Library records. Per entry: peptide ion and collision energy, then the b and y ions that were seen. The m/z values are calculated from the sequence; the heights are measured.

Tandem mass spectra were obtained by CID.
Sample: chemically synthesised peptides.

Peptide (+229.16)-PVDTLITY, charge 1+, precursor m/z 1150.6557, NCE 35
peak_mz=426.291 i=15 annotation=b2
peak_mz=541.318 i=100 annotation=b3
peak_mz=642.366 i=44 annotation=b4
peak_mz=755.450 i=94 annotation=b5
peak_mz=868.534 i=94 annotation=b6
peak_mz=969.582 i=26 annotation=b7

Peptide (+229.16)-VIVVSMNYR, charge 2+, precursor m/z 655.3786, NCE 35
peak_mz=329.239 i=47 annotation=b1
peak_mz=338.182 i=4 annotation=y2
peak_mz=442.323 i=37 annotation=b2
peak_mz=452.225 i=4 annotation=y3
peak_mz=491.263 i=2 annotation=y8(2+)
peak_mz=541.391 i=38 annotation=b3
peak_mz=583.266 i=9 annotation=y4
peak_mz=640.460 i=48 annotation=b4
peak_mz=670.298 i=20 annotation=y5
peak_mz=727.492 i=22 annotation=b5
peak_mz=769.366 i=34 annotation=y6
peak_mz=858.532 i=9 annotation=b6
peak_mz=868.435 i=59 annotation=y7
peak_mz=972.575 i=22 annotation=b7
peak_mz=981.519 i=100 annotation=y8
peak_mz=1135.638 i=25 annotation=b8

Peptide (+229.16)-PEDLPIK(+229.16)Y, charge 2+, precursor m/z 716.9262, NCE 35
peak_mz=456.266 i=11 annotation=b2
peak_mz=539.339 i=9 annotation=y2
peak_mz=553.818 i=1 annotation=y7(2+)
peak_mz=571.292 i=100 annotation=b3
peak_mz=626.389 i=16 annotation=b7(2+)
peak_mz=652.423 i=2 annotation=y3
peak_mz=684.377 i=19 annotation=b4
peak_mz=749.476 i=28 annotation=y4
peak_mz=781.429 i=2 annotation=b5
peak_mz=862.560 i=69 annotation=y5
peak_mz=894.513 i=4 annotation=b6
peak_mz=977.587 i=8 annotation=y6
peak_mz=1106.630 i=1 annotation=y7

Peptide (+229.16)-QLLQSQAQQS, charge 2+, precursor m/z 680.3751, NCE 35
peak_mz=234.108 i=23 annotation=y2
peak_mz=358.229 i=12 annotation=b1
peak_mz=362.167 i=19 annotation=y3
peak_mz=433.204 i=30 annotation=y4
peak_mz=471.313 i=21 annotation=b2
peak_mz=561.263 i=14 annotation=y5
peak_mz=584.397 i=63 annotation=b3
peak_mz=648.295 i=100 annotation=y6
peak_mz=712.456 i=95 annotation=b4
peak_mz=776.353 i=30 annotation=y7
peak_mz=799.488 i=21 annotation=b5
peak_mz=889.437 i=16 annotation=y8
peak_mz=927.546 i=98 annotation=b6
peak_mz=998.583 i=86 annotation=b7
peak_mz=1002.521 i=7 annotation=y9
peak_mz=1126.642 i=93 annotation=b8

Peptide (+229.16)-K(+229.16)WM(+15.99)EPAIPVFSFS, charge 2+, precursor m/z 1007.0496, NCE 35
peak_mz=487.219 i=3 annotation=y4
peak_mz=586.287 i=2 annotation=y5
peak_mz=587.428 i=7 annotation=b1
peak_mz=609.341 i=28 annotation=b6(2+)
peak_mz=665.883 i=80 annotation=b7(2+)
peak_mz=683.340 i=35 annotation=y6
peak_mz=714.410 i=7 annotation=b8(2+)
peak_mz=763.944 i=36 annotation=b9(2+)
peak_mz=773.507 i=4 annotation=b2
peak_mz=796.424 i=5 annotation=y7
peak_mz=837.478 i=25 annotation=b10(2+)
peak_mz=867.461 i=3 annotation=y8
peak_mz=880.994 i=20 annotation=b11(2+)
peak_mz=920.543 i=7 annotation=b3
peak_mz=954.528 i=18 annotation=b12(2+)
peak_mz=964.514 i=10 annotation=y9
peak_mz=1049.585 i=20 annotation=b4
peak_mz=1093.556 i=1 annotation=y10
peak_mz=1146.638 i=1 annotation=b5
peak_mz=1217.675 i=13 annotation=b6
peak_mz=1240.592 i=3 annotation=y11
peak_mz=1330.759 i=100 annotation=b7
peak_mz=1426.671 i=1 annotation=y12
peak_mz=1526.880 i=3 annotation=b9

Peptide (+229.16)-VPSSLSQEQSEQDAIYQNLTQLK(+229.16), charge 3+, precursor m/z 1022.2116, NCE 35
peak_mz=329.239 i=39 annotation=b1
peak_mz=376.276 i=86 annotation=y1
peak_mz=489.360 i=100 annotation=y2
peak_mz=513.323 i=11 annotation=b3
peak_mz=537.329 i=3 annotation=y7(2+)
peak_mz=600.355 i=17 annotation=b4
peak_mz=617.418 i=36 annotation=y3
peak_mz=618.861 i=17 annotation=y8(2+)
peak_mz=675.403 i=6 annotation=y9(2+)
peak_mz=713.440 i=42 annotation=b5
peak_mz=718.466 i=81 annotation=y4
peak_mz=800.472 i=14 annotation=b6
peak_mz=831.550 i=28 annotation=y5
peak_mz=832.464 i=17 annotation=y12(2+)
peak_mz=896.986 i=6 annotation=y13(2+)
peak_mz=928.530 i=36 annotation=b7
peak_mz=940.502 i=6 annotation=y14(2+)
peak_mz=945.593 i=58 annotation=y6
peak_mz=1004.531 i=14 annotation=y15(2+)
peak_mz=1057.573 i=31 annotation=b8
peak_mz=1069.052 i=3 annotation=y16(2+)
peak_mz=1073.652 i=47 annotation=y7
peak_mz=1133.082 i=3 annotation=y17(2+)
peak_mz=1176.598 i=6 annotation=y18(2+)
peak_mz=1185.631 i=44 annotation=b9
peak_mz=1236.715 i=89 annotation=y8
peak_mz=1272.663 i=11 annotation=b10
peak_mz=1349.799 i=11 annotation=y9
peak_mz=1368.698 i=8 annotation=y22(2+)
peak_mz=1401.706 i=19 annotation=b11
peak_mz=1420.836 i=3 annotation=y10
peak_mz=1529.765 i=8 annotation=b12
peak_mz=1535.863 i=6 annotation=y11
peak_mz=1644.791 i=8 annotation=b13
peak_mz=1715.828 i=11 annotation=b14
peak_mz=1828.913 i=36 annotation=b15
peak_mz=1991.976 i=8 annotation=b16

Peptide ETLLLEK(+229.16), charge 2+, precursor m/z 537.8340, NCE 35
peak_mz=344.182 i=9 annotation=b3
peak_mz=366.247 i=3 annotation=y4(2+)
peak_mz=376.276 i=45 annotation=y1
peak_mz=422.789 i=10 annotation=y5(2+)
peak_mz=457.266 i=19 annotation=b4
peak_mz=473.313 i=2 annotation=y6(2+)
peak_mz=505.318 i=100 annotation=y2
peak_mz=570.350 i=29 annotation=b5
peak_mz=618.402 i=61 annotation=y3
peak_mz=699.392 i=14 annotation=b6
peak_mz=731.486 i=17 annotation=y4
peak_mz=844.570 i=2 annotation=y5

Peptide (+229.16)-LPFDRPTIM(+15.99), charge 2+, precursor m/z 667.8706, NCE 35
peak_mz=279.137 i=1 annotation=y2
peak_mz=343.254 i=52 annotation=b1
peak_mz=429.755 i=7 annotation=b5(2+)
peak_mz=440.307 i=1 annotation=b2
peak_mz=477.238 i=7 annotation=y4
peak_mz=478.282 i=1 annotation=b6(2+)
peak_mz=496.747 i=2 annotation=y8(2+)
peak_mz=528.806 i=4 annotation=b7(2+)
peak_mz=585.348 i=27 annotation=b8(2+)
peak_mz=587.375 i=2 annotation=b3
peak_mz=633.339 i=26 annotation=y5
peak_mz=702.402 i=37 annotation=b4
peak_mz=748.366 i=1 annotation=y6
peak_mz=858.503 i=5 annotation=b5
peak_mz=895.434 i=2 annotation=y7
peak_mz=955.556 i=1 annotation=b6
peak_mz=992.487 i=100 annotation=y8
peak_mz=1169.688 i=1 annotation=b8

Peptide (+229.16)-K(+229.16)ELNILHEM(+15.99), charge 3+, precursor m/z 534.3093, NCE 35
peak_mz=166.053 i=1 annotation=y1
peak_mz=295.096 i=4 annotation=y2
peak_mz=358.739 i=6 annotation=b2(2+)
peak_mz=415.281 i=3 annotation=b3(2+)
peak_mz=432.155 i=7 annotation=y3
peak_mz=472.302 i=30 annotation=b4(2+)
peak_mz=585.387 i=100 annotation=b6(2+)
peak_mz=653.916 i=27 annotation=b7(2+)
peak_mz=718.437 i=9 annotation=b8(2+)
peak_mz=1169.766 i=5 annotation=b6

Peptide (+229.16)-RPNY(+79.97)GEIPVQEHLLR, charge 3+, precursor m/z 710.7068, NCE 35
peak_mz=288.203 i=4 annotation=y2
peak_mz=299.187 i=2 annotation=b3(2+)
peak_mz=386.271 i=12 annotation=b1
peak_mz=398.227 i=2 annotation=y6(2+)
peak_mz=401.287 i=6 annotation=y3
peak_mz=420.702 i=5 annotation=b4(2+)
peak_mz=447.761 i=4 annotation=y7(2+)
peak_mz=449.213 i=10 annotation=b5(2+)
peak_mz=483.324 i=3 annotation=b2
peak_mz=496.288 i=34 annotation=y8(2+)
peak_mz=513.734 i=74 annotation=b6(2+)
peak_mz=538.346 i=26 annotation=y4
peak_mz=552.830 i=10 annotation=y9(2+)
peak_mz=570.276 i=58 annotation=b7(2+)
peak_mz=597.367 i=8 annotation=b3
peak_mz=617.351 i=7 annotation=y10(2+)
peak_mz=618.802 i=16 annotation=b8(2+)
peak_mz=645.862 i=12 annotation=y11(2+)
peak_mz=667.389 i=38 annotation=y5
peak_mz=668.337 i=24 annotation=b9(2+)
peak_mz=732.366 i=9 annotation=b10(2+)
peak_mz=767.377 i=2 annotation=y12(2+)
peak_mz=795.447 i=27 annotation=y6
peak_mz=796.887 i=21 annotation=b11(2+)
peak_mz=824.398 i=3 annotation=y13(2+)
peak_mz=840.397 i=2 annotation=b4
peak_mz=865.417 i=7 annotation=b12(2+)
peak_mz=872.925 i=18 annotation=y14(2+)
peak_mz=894.516 i=16 annotation=y7
peak_mz=897.418 i=2 annotation=b5
peak_mz=921.959 i=8 annotation=b13(2+)
peak_mz=978.501 i=15 annotation=b14(2+)
peak_mz=991.568 i=100 annotation=y8
peak_mz=1026.461 i=23 annotation=b6
peak_mz=1104.652 i=6 annotation=y9
peak_mz=1139.545 i=38 annotation=b7
peak_mz=1233.695 i=1 annotation=y10
peak_mz=1236.598 i=1 annotation=b8
peak_mz=1290.716 i=2 annotation=y11
peak_mz=1335.666 i=2 annotation=b9

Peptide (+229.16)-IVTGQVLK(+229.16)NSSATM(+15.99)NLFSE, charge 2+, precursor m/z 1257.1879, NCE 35
peak_mz=827.519 i=22 annotation=b6
peak_mz=829.006 i=11 annotation=b12(2+)
peak_mz=879.530 i=22 annotation=b13(2+)
peak_mz=928.408 i=11 annotation=y8
peak_mz=940.603 i=33 annotation=b7
peak_mz=953.048 i=11 annotation=b14(2+)
peak_mz=1010.069 i=33 annotation=b15(2+)
peak_mz=1015.440 i=11 annotation=y9
peak_mz=1066.611 i=44 annotation=b16(2+)
peak_mz=1102.472 i=11 annotation=y10
peak_mz=1140.145 i=67 annotation=b17(2+)
peak_mz=1183.661 i=33 annotation=b18(2+)
peak_mz=1216.515 i=100 annotation=y11
peak_mz=1297.861 i=33 annotation=b8
peak_mz=1411.904 i=22 annotation=b9
peak_mz=1498.936 i=11 annotation=b10
peak_mz=1573.773 i=11 annotation=y12
peak_mz=1785.925 i=11 annotation=y14

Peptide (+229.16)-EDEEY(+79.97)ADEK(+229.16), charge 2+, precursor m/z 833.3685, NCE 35
peak_mz=359.213 i=18 annotation=b1
peak_mz=376.276 i=26 annotation=y1
peak_mz=474.240 i=65 annotation=b2
peak_mz=505.318 i=100 annotation=y2
peak_mz=596.752 i=1 annotation=y7(2+)
peak_mz=603.282 i=21 annotation=b3
peak_mz=620.345 i=10 annotation=y3
peak_mz=654.266 i=1 annotation=y8(2+)
peak_mz=691.382 i=14 annotation=y4
peak_mz=732.325 i=19 annotation=b4
peak_mz=934.412 i=12 annotation=y5
peak_mz=975.355 i=8 annotation=b5
peak_mz=1046.392 i=14 annotation=b6
peak_mz=1063.455 i=11 annotation=y6
peak_mz=1161.419 i=85 annotation=b7
peak_mz=1192.497 i=4 annotation=y7
peak_mz=1290.461 i=16 annotation=b8
peak_mz=1307.524 i=9 annotation=y8

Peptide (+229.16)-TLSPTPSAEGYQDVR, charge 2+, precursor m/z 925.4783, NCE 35
peak_mz=274.187 i=24 annotation=y2
peak_mz=331.218 i=15 annotation=b1
peak_mz=389.214 i=2 annotation=y3
peak_mz=444.302 i=28 annotation=b2
peak_mz=517.273 i=1 annotation=y4
peak_mz=531.334 i=56 annotation=b3
peak_mz=561.265 i=2 annotation=y10(2+)
peak_mz=628.387 i=1 annotation=b4
peak_mz=660.315 i=1 annotation=y12(2+)
peak_mz=680.336 i=2 annotation=y5
peak_mz=703.831 i=1 annotation=y13(2+)
peak_mz=729.434 i=33 annotation=b5
peak_mz=737.358 i=43 annotation=y6
peak_mz=866.400 i=6 annotation=y7
peak_mz=913.519 i=4 annotation=b7
peak_mz=937.437 i=3 annotation=y8
peak_mz=984.556 i=8 annotation=b8
peak_mz=1024.469 i=3 annotation=y9
peak_mz=1113.599 i=36 annotation=b9
peak_mz=1121.522 i=37 annotation=y10
peak_mz=1170.620 i=4 annotation=b10
peak_mz=1222.570 i=6 annotation=y11
peak_mz=1319.623 i=95 annotation=y12
peak_mz=1333.684 i=7 annotation=b11
peak_mz=1406.655 i=43 annotation=y13
peak_mz=1461.742 i=5 annotation=b12
peak_mz=1519.739 i=21 annotation=y14
peak_mz=1576.769 i=100 annotation=b13
peak_mz=1675.838 i=11 annotation=b14

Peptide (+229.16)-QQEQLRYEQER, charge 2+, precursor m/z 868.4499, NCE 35
peak_mz=358.229 i=32 annotation=b1
peak_mz=432.220 i=32 annotation=y3
peak_mz=486.287 i=20 annotation=b2
peak_mz=561.263 i=16 annotation=y4
peak_mz=588.322 i=4 annotation=b7(2+)
peak_mz=615.330 i=48 annotation=b3
peak_mz=625.810 i=4 annotation=y9(2+)
peak_mz=652.843 i=24 annotation=b8(2+)
peak_mz=689.839 i=16 annotation=y10(2+)
peak_mz=716.873 i=24 annotation=b9(2+)
peak_mz=724.326 i=24 annotation=y5
peak_mz=743.389 i=24 annotation=b4
peak_mz=781.394 i=100 annotation=b10(2+)
peak_mz=856.473 i=12 annotation=b5
peak_mz=993.511 i=4 annotation=y7
peak_mz=1012.574 i=20 annotation=b6
peak_mz=1121.570 i=20 annotation=y8
peak_mz=1175.637 i=8 annotation=b7
peak_mz=1304.680 i=48 annotation=b8
peak_mz=1432.738 i=8 annotation=b9
peak_mz=1561.781 i=56 annotation=b10